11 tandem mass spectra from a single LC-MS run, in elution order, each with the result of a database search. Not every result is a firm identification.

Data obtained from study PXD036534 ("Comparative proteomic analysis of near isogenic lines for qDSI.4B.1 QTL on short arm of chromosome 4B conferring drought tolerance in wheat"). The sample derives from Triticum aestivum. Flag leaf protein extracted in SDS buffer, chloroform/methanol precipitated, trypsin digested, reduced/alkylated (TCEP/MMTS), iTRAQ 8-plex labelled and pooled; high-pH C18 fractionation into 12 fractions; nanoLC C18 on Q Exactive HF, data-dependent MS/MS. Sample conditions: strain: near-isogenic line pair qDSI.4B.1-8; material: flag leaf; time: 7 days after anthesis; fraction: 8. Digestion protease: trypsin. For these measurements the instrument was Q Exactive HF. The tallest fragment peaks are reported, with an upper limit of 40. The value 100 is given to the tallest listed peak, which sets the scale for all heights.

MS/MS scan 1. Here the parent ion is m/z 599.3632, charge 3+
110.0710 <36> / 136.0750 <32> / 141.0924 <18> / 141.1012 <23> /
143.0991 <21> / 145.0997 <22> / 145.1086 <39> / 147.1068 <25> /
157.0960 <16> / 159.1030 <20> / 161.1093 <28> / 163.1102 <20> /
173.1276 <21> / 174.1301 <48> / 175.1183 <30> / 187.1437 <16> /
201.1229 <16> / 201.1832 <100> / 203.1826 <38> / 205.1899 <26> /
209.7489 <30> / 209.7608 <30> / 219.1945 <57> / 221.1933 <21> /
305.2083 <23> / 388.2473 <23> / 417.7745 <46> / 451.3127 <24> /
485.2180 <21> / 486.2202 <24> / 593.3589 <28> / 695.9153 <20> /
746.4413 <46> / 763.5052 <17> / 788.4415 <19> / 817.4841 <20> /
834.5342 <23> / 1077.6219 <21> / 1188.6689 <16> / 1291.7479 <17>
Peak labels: y1 (175.1183), intact tag (305.2083), y5(2+) (417.7745), prec-18(3+) (593.3589), y10(2+) (695.9153), y4 (763.5052), y5 (834.5342), y7 (1077.6219), y9 (1291.7479)
Shortlist:
1) [iTRAQ8plex]-TVTINEAGVK[iTRAQ8plex]R (confidence 60%)

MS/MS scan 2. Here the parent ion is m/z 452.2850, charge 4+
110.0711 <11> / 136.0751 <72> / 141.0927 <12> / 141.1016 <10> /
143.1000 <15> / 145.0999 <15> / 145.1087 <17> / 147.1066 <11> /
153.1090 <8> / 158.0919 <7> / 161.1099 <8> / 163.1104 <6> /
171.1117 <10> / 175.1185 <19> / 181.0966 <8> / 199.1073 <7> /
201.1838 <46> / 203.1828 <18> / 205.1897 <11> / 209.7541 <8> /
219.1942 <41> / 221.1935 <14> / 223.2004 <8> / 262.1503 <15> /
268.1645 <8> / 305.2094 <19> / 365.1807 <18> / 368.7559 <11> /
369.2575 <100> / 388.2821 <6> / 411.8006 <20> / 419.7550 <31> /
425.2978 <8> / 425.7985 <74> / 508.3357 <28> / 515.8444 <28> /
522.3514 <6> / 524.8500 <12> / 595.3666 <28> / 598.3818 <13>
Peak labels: immonium Y (136.0751), internal PT-28 (171.1117), internal PT-18 (181.0966), internal PT (199.1073), intact tag (305.2094), b1(2+) (369.2575), b2(2+) (425.7985), y2 (508.3357), b4-18(2+) (515.8444), b4(2+) (524.8500), y3 (595.3666)
Shortlist:
1) [iTRAQ8plex]-K[iTRAQ8plex]LPTYSGK[iTRAQ8plex] (confidence 65%)

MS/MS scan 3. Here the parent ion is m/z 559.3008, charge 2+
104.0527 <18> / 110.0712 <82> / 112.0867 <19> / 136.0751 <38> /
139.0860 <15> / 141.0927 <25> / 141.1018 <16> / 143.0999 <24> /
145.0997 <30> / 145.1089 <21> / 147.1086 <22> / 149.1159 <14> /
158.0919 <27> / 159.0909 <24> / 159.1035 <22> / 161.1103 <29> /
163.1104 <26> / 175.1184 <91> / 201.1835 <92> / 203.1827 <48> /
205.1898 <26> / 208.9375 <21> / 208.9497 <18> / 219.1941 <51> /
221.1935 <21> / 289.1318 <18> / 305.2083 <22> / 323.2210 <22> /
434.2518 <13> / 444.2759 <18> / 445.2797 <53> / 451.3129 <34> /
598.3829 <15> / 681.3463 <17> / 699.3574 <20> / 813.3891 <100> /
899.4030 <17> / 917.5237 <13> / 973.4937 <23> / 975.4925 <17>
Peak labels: immonium M (104.0527), immonium R-17 (112.0867), immonium Y (136.0751), y1-17 (158.0919), y1 (175.1184), y2-17 (289.1318), b4-18 (681.3463), b4 (699.3574)
Shortlist:
1) [iTRAQ8plex]-GYSSLMR (confidence 55%)

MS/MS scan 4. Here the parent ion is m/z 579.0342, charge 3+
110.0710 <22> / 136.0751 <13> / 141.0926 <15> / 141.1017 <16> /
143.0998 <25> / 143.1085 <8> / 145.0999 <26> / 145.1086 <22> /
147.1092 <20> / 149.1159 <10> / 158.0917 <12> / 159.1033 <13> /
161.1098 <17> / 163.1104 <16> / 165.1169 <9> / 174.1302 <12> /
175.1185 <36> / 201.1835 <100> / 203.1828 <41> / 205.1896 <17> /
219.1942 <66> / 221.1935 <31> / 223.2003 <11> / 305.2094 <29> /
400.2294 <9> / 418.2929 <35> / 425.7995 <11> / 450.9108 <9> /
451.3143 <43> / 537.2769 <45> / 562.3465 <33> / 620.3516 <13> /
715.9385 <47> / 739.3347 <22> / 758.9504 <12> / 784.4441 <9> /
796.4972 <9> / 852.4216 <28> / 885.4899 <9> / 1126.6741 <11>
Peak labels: intact tag (305.2094), b1 (418.2929), b2(2+) (425.7995), y1 (451.3143), y2-18 (562.3465), y4 (784.4441), y5 (885.4899)
Shortlist:
1) [iTRAQ8plex]-LK[iTRAQ8plex]TGFEK[iTRAQ8plex] (confidence 85%)
PTMs: an iTRAQ 8-plex tag on the N-terminus, an iTRAQ 8-plex tag on K2 and an iTRAQ 8-plex tag on K7 | Order not shown by the fragments: G4-E6

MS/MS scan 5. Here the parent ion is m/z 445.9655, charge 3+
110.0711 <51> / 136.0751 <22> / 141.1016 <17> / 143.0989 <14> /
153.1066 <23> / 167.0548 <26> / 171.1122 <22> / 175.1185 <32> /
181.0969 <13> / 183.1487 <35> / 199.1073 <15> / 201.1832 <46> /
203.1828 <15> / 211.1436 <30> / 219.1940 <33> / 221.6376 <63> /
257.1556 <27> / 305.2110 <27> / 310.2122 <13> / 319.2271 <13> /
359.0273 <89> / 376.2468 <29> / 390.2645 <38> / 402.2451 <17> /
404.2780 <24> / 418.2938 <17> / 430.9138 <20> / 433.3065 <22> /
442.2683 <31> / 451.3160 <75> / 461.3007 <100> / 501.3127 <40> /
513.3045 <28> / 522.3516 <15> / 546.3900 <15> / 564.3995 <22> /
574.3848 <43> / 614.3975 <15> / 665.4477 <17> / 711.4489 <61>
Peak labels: intact tag (305.2110), b1 (418.2938), y1-18 (433.3065), y1 (451.3160), y2-18 (546.3900), y2 (564.3995)
Shortlist:
1) [iTRAQ8plex]-LLGSPLK[iTRAQ8plex] (confidence 25%)
2) [iTRAQ8plex]-LVGTIPK[iTRAQ8plex] (confidence 5%)
3) [iTRAQ8plex]-PVIGTLK[iTRAQ8plex] (confidence 5%)
Another sequence also explains some of the peaks.
Probable second peptide in the scan: [iTRAQ8plex]-HAIPIVIGGR, charge 3, m/z 446.28; its peaks: y1 (175.1185), y4 (402.2451), y5 (501.3127), y6 (614.3975), y7 (711.4489)

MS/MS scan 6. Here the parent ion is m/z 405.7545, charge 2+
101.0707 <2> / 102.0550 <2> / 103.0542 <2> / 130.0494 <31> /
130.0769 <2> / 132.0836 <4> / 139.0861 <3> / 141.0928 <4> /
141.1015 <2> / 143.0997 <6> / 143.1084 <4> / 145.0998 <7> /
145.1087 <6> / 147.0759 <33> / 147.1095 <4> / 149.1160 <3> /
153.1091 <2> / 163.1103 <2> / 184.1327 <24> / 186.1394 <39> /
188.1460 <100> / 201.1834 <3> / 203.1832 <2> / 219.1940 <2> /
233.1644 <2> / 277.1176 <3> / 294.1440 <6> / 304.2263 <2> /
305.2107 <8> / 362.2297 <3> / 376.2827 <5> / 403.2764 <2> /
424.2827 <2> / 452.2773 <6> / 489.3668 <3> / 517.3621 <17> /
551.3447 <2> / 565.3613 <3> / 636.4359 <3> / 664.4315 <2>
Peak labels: no ion series assigned
Shortlist: no reliable match

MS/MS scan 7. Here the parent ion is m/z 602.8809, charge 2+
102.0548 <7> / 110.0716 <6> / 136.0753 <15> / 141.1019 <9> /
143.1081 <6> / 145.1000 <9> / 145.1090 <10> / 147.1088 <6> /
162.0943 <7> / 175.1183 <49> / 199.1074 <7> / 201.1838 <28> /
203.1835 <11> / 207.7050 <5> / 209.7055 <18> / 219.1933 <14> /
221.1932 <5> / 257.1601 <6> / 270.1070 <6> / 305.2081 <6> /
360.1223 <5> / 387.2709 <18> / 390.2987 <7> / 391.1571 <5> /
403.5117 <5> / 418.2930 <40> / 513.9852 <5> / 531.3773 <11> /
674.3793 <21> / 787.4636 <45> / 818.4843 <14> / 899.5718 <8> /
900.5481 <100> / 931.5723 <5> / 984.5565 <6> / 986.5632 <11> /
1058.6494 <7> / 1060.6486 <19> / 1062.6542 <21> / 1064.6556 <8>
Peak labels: immonium E (102.0548), y1 (175.1183), y2-17 (257.1601), y3 (387.2709), a1 (390.2987), b1 (418.2930), b2 (531.3773), y6 (674.3793), y7 (787.4636), b5 (818.4843), b6 (931.5723)
Shortlist:
1) [iTRAQ8plex]-LIASEIVR (confidence 65%)

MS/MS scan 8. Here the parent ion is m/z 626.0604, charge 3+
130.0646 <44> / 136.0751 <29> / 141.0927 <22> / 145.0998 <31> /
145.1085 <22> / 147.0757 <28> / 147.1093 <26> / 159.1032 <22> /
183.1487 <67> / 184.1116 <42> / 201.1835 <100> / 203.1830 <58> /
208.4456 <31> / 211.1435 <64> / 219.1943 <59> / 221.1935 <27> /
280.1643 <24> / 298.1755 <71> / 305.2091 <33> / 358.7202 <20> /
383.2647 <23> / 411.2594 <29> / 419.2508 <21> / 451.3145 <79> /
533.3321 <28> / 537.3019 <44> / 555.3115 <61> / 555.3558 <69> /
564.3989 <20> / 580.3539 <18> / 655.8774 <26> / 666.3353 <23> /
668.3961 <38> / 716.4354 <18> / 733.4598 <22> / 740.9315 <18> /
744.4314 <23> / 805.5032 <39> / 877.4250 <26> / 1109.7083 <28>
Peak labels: immonium Y (136.0751), y1 (451.3145), y4(2+) (555.3558), y2 (580.3539), y4 (1109.7083)
Shortlist:
1) [iTRAQ8plex]-VYVTPK[iTRAQ8plex]EK[iTRAQ8plex] (confidence 30%)

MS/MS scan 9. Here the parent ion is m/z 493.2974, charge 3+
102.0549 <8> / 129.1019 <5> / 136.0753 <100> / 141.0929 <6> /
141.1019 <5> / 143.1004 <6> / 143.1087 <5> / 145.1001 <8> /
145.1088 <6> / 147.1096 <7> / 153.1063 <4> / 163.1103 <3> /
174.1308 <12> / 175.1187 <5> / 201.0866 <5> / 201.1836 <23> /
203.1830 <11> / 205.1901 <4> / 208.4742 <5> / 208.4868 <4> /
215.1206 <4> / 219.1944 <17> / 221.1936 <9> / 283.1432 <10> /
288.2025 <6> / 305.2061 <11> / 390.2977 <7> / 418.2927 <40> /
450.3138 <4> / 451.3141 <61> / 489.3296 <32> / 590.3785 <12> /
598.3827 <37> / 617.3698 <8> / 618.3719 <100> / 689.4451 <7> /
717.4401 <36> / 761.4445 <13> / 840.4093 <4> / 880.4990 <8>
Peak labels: immonium E (102.0549), immonium Y (136.0753), internal AE (201.0866), a1 (390.2977), b1 (418.2927), y1 (451.3141), b2 (489.3296), a3 (590.3785), y2 (598.3827), b3 (618.3719), a4 (689.4451), b4 (717.4401), y3 (761.4445), b5 (880.4990)
Shortlist:
1) [iTRAQ8plex]-LAEVYFK[iTRAQ8plex] (confidence 90%)
PTMs: an iTRAQ 8-plex tag on the N-terminus and an iTRAQ 8-plex tag on K7 | Order not shown by the fragments: none

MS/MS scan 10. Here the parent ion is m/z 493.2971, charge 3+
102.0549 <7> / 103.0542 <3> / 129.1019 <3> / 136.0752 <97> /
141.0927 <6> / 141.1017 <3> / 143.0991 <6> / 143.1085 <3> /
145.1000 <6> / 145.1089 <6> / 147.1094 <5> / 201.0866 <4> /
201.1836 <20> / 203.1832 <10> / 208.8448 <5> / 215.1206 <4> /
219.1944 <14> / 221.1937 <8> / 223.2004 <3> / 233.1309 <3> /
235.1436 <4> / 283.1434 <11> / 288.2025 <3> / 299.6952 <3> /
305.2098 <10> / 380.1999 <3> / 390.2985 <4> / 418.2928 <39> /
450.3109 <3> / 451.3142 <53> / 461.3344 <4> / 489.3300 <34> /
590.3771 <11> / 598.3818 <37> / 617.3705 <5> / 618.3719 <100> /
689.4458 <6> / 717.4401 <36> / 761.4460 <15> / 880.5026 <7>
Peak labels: immonium E (102.0549), immonium Y (136.0752), internal AE (201.0866), y2(2+) (299.6952), intact tag (305.2098), a1 (390.2985), b1 (418.2928), y1 (451.3142), a2 (461.3344), b2 (489.3300), a3 (590.3771), y2 (598.3818), b3 (618.3719), a4 (689.4458), b4 (717.4401), y3 (761.4460), b5 (880.5026)
Shortlist:
1) [iTRAQ8plex]-LAEVYFK[iTRAQ8plex] (confidence 80%)

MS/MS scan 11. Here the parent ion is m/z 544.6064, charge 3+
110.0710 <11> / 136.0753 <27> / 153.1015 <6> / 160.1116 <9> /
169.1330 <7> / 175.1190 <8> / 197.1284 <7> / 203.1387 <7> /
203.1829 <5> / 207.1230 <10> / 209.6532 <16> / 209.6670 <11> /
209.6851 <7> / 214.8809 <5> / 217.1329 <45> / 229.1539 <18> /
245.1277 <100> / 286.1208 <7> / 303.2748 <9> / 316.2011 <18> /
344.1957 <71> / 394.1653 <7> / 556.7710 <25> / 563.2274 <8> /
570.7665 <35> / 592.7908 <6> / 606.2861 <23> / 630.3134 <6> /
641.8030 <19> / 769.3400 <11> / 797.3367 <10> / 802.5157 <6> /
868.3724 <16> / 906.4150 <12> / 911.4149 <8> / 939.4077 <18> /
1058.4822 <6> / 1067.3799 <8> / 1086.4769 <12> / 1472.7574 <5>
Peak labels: no ion series assigned
Shortlist: unknown